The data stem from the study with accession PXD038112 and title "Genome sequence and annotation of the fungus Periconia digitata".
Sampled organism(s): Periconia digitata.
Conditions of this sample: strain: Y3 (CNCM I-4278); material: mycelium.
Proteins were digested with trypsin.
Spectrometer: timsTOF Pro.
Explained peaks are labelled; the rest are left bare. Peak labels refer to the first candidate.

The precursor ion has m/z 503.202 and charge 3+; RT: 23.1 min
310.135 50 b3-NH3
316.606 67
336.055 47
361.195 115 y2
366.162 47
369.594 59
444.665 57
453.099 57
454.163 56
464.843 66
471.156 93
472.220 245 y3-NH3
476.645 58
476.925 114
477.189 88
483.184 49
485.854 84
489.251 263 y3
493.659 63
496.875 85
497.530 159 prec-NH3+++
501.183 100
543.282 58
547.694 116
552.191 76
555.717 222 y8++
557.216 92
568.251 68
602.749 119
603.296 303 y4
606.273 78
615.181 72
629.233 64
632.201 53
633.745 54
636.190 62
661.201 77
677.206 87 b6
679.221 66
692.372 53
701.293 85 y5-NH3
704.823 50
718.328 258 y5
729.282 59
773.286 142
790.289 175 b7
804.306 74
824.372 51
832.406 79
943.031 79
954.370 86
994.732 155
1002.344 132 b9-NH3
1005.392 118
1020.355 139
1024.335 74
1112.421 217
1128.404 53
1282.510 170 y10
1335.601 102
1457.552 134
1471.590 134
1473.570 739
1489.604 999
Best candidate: QPTAPELDNQWR and an iron(III) ion in place of three protons (+52.911 Da), position not fixed by the fragments
ID confidence: fairly confident, 90%
From protein: RRM domain-containing protein (PDIGIT_LOCUS14108, A0A9W4UUE4)
Protein positions: 298-309